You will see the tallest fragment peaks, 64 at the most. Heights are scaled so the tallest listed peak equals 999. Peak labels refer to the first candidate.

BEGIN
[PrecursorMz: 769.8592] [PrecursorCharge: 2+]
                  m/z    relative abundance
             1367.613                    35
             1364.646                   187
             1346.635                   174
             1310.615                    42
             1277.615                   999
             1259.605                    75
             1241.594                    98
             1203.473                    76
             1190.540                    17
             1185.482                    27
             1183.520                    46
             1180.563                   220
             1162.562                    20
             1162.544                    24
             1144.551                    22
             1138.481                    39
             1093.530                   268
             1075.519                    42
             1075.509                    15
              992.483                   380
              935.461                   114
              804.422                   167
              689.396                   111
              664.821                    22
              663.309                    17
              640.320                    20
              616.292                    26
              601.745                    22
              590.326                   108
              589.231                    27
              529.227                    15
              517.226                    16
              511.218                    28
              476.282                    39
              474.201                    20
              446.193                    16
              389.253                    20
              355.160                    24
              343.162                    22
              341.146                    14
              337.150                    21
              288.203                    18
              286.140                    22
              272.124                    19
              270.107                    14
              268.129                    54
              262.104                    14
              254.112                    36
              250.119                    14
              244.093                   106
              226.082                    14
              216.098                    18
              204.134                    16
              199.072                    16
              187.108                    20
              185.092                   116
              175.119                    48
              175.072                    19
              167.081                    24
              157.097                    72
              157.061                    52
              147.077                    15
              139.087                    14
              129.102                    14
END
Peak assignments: 175.12 is y1+ +R | 288.20 is y2+ +L | 389.25 is y3+ +T | 476.28 is y4+ +S | 590.33 is y5+ +N | 689.40 is y6+ +V | 804.42 is y7+ +D | 935.46 is y8+ +M | 992.48 is y9+ +G | 1093.53 is y10+ +T | 1180.56 is y11+ +S | 1277.62 is y12+ +P | 1364.65 is y13+ +S | 175.07 is b2+ +SS | 262.10 is b3+ +S | 446.19 is b5+ +PS | 1075.52 is y10-H2O+ | 1162.54 is y11-H2O+ | 1259.61 is y12-H2O+ | 1346.64 is y13-H2O+ | 157.06 is b2-H2O+ | 244.09 is b3-H2O+ | 341.15 is b4-H2O+ | 529.23 is b6-H2O+ | 147.08 is a2+ | 157.10 is int SP-CO | 167.08 is int SP-H2O | 185.09 is int SP | 254.11 is int SSP-H2O | 268.13 is int PST-H2O | 272.12 is int SSP | 286.14 is int PST | 343.16 is int PSTG | 474.20 is int PSTGM | 589.23 is int PSTGMD
Leading candidate: SSSPSTGMDVNSTLR, 0.99
Elemental formula: C60H103N19O26S | Calculated mass: 1537.7042 Da | Explained intensity: 83% | Bond coverage: 13 of 14 | Observed mass: 1537.704 Da | Order taken from the database: none

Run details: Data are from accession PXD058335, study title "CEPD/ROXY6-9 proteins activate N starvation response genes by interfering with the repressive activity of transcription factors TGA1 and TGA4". Sample origin: Arabidopsis thaliana. Recorded for this sample: strain: Col-0; material: root; treatment: biotin 150 µM, 1 h; extract: streptavidin pull-down of biotinylated proteins. The protease here was trypsin. The experiment used Q Exactive HF as its mass spectrometer. Fragments with a clear isotope pattern were recalculated as singly charged ions.